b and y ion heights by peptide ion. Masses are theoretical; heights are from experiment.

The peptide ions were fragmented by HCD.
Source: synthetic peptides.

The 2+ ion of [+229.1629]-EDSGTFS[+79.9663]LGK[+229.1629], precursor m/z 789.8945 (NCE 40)
m/z:359.213 y:46.0 id:b1
m/z:376.276 y:82.0 id:y1
m/z:433.297 y:55.0 id:y2
m/z:474.240 y:100.0 id:b2
m/z:546.381 y:33.0 id:y3
m/z:561.272 y:18.0 id:b3
m/z:618.293 y:29.0 id:b4
m/z:719.341 y:25.0 id:b5
m/z:866.409 y:10.0 id:b6

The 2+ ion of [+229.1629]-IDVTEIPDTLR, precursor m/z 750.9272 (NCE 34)
m/z:175.119 y:40.0 id:y1
m/z:343.254 y:33.3 id:b1
m/z:389.251 y:100.0 id:y3
m/z:458.281 y:80.0 id:b2
m/z:557.350 y:20.0 id:b3
m/z:601.330 y:20.0 id:y5
m/z:658.397 y:13.3 id:b4
m/z:714.414 y:33.3 id:y6
m/z:787.440 y:73.3 id:b5
m/z:843.457 y:6.7 id:y7
m/z:900.524 y:66.7 id:b6
m/z:944.505 y:20.0 id:y8
m/z:1043.573 y:40.0 id:y9
m/z:1112.604 y:40.0 id:b8
m/z:1158.600 y:40.0 id:y10

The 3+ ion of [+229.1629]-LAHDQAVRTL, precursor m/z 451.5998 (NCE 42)
m/z:132.102 y:2.3 id:y1
m/z:233.150 y:4.5 id:y2
m/z:276.179 y:15.9 id:b3^2+
m/z:333.692 y:15.9 id:b4^2+
m/z:343.254 y:59.1 id:b1
m/z:389.251 y:5.7 id:y3
m/z:397.722 y:10.2 id:b5^2+
m/z:401.725 y:1.1 id:y7^2+
m/z:414.291 y:100.0 id:b2
m/z:433.240 y:3.4 id:b6^2+
m/z:488.319 y:9.1 id:y4
m/z:551.350 y:4.5 id:b3
m/z:559.356 y:14.8 id:y5
m/z:666.377 y:6.8 id:b4
m/z:687.415 y:10.2 id:y6
m/z:802.442 y:8.0 id:y7

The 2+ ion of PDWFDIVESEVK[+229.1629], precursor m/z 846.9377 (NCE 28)
m/z:213.087 y:17.0 id:b2
m/z:376.276 y:50.0 id:y1
m/z:399.166 y:37.0 id:b3
m/z:475.344 y:37.0 id:y2
m/z:546.235 y:18.0 id:b4
m/z:604.387 y:22.0 id:y3
m/z:661.262 y:63.0 id:b5
m/z:691.419 y:69.0 id:y4
m/z:740.898 y:7.0 id:y10^2+
m/z:774.346 y:41.0 id:b6
m/z:820.461 y:100.0 id:y5
m/z:873.414 y:20.0 id:b7
m/z:919.530 y:96.0 id:y6
m/z:1002.457 y:11.0 id:b8
m/z:1032.614 y:25.0 id:y7
m/z:1089.489 y:3.0 id:b9
m/z:1147.641 y:24.0 id:y8
m/z:1218.531 y:4.0 id:b10
m/z:1294.709 y:12.0 id:y9
m/z:1317.600 y:3.0 id:b11

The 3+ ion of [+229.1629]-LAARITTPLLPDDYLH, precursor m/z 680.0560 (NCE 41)
m/z:156.077 y:100.0 id:y1
m/z:269.161 y:9.0 id:y2
m/z:321.218 y:3.0 id:b4^2+
m/z:343.254 y:4.0 id:b1
m/z:414.291 y:3.0 id:b2
m/z:478.808 y:4.0 id:b7^2+
m/z:485.328 y:1.0 id:b3
m/z:527.335 y:3.0 id:b8^2+
m/z:583.877 y:19.0 id:b9^2+
m/z:640.419 y:12.0 id:b10^2+
m/z:641.430 y:2.0 id:b4
m/z:746.458 y:2.0 id:b12^2+
m/z:803.972 y:10.0 id:b13^2+
m/z:1166.746 y:3.0 id:b9
m/z:1279.830 y:3.0 id:b10